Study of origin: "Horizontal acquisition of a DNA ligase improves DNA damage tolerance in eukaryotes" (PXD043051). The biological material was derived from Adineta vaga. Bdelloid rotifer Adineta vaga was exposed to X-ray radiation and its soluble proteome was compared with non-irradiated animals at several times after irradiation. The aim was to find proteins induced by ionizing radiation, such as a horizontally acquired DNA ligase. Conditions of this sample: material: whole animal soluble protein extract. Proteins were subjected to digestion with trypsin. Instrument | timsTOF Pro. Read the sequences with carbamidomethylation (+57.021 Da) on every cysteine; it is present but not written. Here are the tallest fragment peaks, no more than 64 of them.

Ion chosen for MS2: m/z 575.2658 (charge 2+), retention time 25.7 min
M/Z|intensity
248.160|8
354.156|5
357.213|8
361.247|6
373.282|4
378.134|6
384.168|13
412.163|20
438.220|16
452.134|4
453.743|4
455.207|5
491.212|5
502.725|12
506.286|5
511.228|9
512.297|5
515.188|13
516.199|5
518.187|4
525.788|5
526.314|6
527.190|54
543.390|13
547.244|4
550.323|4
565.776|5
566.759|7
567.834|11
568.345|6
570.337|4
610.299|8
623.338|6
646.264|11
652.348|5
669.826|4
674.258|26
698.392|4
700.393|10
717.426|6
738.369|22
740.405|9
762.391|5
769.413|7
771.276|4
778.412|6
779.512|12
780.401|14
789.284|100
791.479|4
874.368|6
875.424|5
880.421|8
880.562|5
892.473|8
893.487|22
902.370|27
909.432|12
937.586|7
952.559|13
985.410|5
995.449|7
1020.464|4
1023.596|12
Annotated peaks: 248.160: y2, 361.247: y3, 623.338: y5, 738.369: y6, 875.424: y7, 438.220: y7++, 412.163: b3, 527.190: b4, 674.258: b5, 789.284: b6, 902.370: b7, 511.228: y8-NH3++, 771.276: b6-H2O, 985.410: b8-H2O, 384.168: a3, 646.264: a5, 566.759: p-NH3++, 491.212: int DFDI, 515.188: int HDFD
Top hit: [Gln->pyro-Glu]-QYHDFDITK (almost certain)
Modified residues: cyclisation to pyroglutamate on the N-terminus
Chemical formula: C53H72N12O17
Precursor mass error: +2.8 ppm
Share of listed intensity explained: 52%
Backbone bonds with an ion: 6 of 8
Source protein: Uncharacterized protein (XAT740_LOCUS50342, A0A816CCU6)
Residues: 147-155
Measured neutral mass: 1148.517 Da